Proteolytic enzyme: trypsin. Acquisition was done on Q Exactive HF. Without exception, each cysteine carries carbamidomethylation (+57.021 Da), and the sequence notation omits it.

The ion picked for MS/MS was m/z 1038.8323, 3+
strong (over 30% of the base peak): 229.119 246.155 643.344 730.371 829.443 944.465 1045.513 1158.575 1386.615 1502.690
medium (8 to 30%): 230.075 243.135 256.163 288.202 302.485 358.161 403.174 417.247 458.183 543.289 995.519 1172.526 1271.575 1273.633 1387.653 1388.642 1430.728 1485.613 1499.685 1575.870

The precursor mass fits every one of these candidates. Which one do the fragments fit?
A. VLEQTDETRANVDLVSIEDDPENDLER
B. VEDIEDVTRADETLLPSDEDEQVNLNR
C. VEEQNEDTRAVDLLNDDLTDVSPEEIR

Result: C, VEEQNEDTRAVDLLNDDLTDVSPEEIR.

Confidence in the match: near certain
Labelled peaks: 730.37 = y6; 1045.51 = y9; 229.12 = b2; 944.47 = y8; 643.34 = y5; 829.44 = y7; 1502.69 = y13; 1386.62 = b12; 1273.63 = y11; 1271.58 = b11; 288.20 = y2; 1499.69 = b13; 1388.64 = y12; 358.16 = b3; 1172.53 = b10; 230.08 = internal-ND; 417.25 = y3; 243.14 = internal-EI